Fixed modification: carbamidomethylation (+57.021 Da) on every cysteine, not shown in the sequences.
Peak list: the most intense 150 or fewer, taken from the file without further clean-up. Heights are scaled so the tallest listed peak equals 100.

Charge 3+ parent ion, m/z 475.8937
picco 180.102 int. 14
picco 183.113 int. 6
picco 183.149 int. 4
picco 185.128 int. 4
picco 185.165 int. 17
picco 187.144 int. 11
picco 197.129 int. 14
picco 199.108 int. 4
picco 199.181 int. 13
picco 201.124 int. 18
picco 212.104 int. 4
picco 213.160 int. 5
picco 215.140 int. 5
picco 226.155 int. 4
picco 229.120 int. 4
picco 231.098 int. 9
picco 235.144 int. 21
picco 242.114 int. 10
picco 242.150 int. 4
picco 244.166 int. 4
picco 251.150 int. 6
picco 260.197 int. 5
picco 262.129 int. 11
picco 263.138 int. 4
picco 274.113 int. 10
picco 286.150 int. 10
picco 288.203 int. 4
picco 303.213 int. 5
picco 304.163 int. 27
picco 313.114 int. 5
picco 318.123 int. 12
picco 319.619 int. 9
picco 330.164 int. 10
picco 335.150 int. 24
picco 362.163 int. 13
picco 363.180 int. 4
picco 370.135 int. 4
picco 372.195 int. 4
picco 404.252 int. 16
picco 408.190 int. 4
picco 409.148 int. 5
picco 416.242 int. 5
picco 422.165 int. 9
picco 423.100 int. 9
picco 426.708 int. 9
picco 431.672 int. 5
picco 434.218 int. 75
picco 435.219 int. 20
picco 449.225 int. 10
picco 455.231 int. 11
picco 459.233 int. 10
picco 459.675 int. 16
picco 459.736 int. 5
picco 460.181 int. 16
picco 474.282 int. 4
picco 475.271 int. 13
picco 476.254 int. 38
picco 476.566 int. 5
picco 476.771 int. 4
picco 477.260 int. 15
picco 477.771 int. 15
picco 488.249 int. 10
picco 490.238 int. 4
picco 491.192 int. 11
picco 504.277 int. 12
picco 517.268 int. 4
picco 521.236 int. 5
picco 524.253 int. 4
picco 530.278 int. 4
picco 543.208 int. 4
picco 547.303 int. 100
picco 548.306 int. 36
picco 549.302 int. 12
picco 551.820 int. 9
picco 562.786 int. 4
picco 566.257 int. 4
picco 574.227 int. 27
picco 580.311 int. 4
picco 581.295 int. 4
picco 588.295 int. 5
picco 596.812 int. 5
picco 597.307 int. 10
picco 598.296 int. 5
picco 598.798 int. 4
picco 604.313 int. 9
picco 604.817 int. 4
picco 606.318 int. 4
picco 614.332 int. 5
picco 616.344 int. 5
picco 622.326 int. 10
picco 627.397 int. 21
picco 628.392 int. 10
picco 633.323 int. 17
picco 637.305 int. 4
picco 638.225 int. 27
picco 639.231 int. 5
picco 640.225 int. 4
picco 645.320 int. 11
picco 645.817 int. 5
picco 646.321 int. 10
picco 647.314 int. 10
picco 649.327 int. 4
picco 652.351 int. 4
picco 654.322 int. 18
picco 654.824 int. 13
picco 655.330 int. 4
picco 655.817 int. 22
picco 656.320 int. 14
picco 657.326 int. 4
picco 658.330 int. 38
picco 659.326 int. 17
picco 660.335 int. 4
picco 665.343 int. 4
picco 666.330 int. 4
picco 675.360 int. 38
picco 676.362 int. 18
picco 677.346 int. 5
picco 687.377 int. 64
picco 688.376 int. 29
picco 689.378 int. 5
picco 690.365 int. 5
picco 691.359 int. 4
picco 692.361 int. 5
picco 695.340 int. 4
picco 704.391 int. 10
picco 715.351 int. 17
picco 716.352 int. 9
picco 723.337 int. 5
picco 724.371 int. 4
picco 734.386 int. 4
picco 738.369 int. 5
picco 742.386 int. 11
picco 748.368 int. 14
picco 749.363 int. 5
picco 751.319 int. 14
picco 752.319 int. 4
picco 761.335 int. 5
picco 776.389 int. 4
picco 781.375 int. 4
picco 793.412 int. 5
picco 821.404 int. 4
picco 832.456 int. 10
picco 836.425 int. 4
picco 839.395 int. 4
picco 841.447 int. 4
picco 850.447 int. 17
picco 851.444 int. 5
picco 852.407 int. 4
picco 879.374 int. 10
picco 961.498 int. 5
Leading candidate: SKDCM(ox)LQIVCR (0.99)
PTMs: oxidation on M5
Chemical formula: C56H100N18O19S3
Calculated mass: 1424.6574 Da
Precursor error: +1.3 ppm
Explained intensity: 30%
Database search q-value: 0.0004
Source protein: Pleckstrin homology domain-containing family B member 2 (PLEKHB2, Q96CS7)
Position in protein: 72-82
Protein's organism: Homo sapiens
Precursor neutral mass: 1424.659 Da
Marked peaks:
- 199.108: b2-NH3
- 318.123: y2-NH3
- 319.619: b5 2+
- 335.150: y2
- 423.100: int(DCM(ox))
- 431.672: b7-NH3 2+
- 434.218: y3
- 435.219: y3 isotope
- 491.192: b4
- 530.278: y4-NH3
- 547.303: y4
- 548.306: y4 isotope
- 574.227: b5-CH4SO
- 638.225: b5
- 639.231: b5 isotope
- 658.330: y5-NH3
- 675.360: y5
- 676.362: y5 isotope
- 751.319: b6
- 752.319: b6 isotope
- 879.374: b7

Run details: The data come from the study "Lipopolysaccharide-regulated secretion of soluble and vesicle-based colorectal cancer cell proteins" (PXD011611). The specimen is from Homo sapiens. Conditioned medium collected after 18 h ± LPS, concentrated, ultracentrifuged into EV pellet and soluble fraction; SDS-PAGE, lanes cut in 3 slices, in-gel trypsin digestion; nanoLC C18 60 min gradient, Q Exactive top-10 HCD DDA. Peptides were produced with trypsin as the protease. Data were collected with HCD fragmentation on Q Exactive.